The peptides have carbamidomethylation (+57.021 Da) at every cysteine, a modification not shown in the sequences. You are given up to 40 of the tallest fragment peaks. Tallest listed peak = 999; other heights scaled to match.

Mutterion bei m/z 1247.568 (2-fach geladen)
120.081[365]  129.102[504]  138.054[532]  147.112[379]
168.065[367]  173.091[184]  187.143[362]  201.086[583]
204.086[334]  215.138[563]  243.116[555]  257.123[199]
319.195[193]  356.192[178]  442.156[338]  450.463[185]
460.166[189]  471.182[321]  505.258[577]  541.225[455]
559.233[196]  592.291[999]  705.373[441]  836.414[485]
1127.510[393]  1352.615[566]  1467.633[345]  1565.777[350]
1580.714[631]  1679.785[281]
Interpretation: AEGSDVANAVLDGADCIMLSGETAK (confidence 0.99)
Mods: only the fixed ones
Elemental formula: C101H168N28O41S2
Intensity explained: 64%
Cleavages seen: 13 of 24
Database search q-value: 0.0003
Protein's organism: Equus caballus
Observed mass: 2493.121 Da
Order not fixed by the main ion series: A1-E2, G3-D5, A7-A9, G13-I17, G21-E22, T23-A24
Ion assignments: 592.291 [y6]; 1580.714 [y15]; 201.086 [b2]; 505.258 [y5]; 1352.615 [y13]; 129.102 [y1-H2O]; 836.414 [y8]; 541.225 [b6-H2O]; 705.373 [y7]; 147.112 [y1]; 1467.633 [y14]; 442.156 [b5-H2O]; 1679.785 [y16]; 257.123 [int(ANA)]; 559.233 [b6]; 319.195 [y3]; 460.166 [b5]; 173.091 [a2]; 356.192 [int(VANA)]

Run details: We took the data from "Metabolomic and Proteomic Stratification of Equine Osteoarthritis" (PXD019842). The material is from Equus caballus. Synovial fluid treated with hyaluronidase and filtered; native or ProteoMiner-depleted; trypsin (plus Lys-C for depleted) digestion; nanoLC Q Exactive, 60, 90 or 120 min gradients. Proteolysis: trypsin. The mass spectrometer used for acquisition was Q Exactive.